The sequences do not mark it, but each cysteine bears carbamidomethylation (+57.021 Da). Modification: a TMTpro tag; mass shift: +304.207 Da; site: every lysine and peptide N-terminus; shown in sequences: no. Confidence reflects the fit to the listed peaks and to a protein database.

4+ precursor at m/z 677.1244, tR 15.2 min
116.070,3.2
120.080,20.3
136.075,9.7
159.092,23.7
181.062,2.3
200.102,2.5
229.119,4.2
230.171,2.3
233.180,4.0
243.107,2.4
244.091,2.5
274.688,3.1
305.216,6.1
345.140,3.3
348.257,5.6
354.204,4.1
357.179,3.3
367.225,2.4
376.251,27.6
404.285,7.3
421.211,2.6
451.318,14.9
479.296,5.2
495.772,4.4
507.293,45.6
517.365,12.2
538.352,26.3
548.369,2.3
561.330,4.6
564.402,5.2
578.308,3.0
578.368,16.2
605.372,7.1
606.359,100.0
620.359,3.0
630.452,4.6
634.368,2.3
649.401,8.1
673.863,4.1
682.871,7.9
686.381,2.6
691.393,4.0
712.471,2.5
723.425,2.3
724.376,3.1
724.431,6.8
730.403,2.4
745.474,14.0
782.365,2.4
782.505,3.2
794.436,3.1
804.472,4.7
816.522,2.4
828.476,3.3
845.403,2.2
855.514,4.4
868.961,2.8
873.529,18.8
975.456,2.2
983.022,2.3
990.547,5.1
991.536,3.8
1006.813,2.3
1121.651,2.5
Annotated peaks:
538.352,y2
159.092,imm W
120.080,imm F
873.529,b6
451.318,y1
745.474,b4
517.365,b2
136.075,imm Y
404.285,b1
724.431,y3
305.216,whole tag
630.452,b3
855.514,b6-18
354.204,y3-17^2
357.179,NEL internal
345.140,TNE internal
244.091,DAG internal
1121.651,b8
816.522,b5
Possible sequences: {"VLLDAGFTNELVQNYWSK": "very high"}
Monoisotopic mass: 2704.4721 Da | Mass error: -1.3 ppm | Protein's organism: Homo sapiens | Order not shown by the fragments: F7-T8, N9-Y15

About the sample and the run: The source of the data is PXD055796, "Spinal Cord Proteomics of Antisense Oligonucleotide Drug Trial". In terms of species, the sample is from Homo sapiens. Sample details: run type: fraction series; material: spinal cord tissue; extract: high-pH reversed-phase peptide fraction; fraction: 24. Proteolytic enzyme: trypsin. How were the spectra acquired? On Orbitrap Astral, using HCD.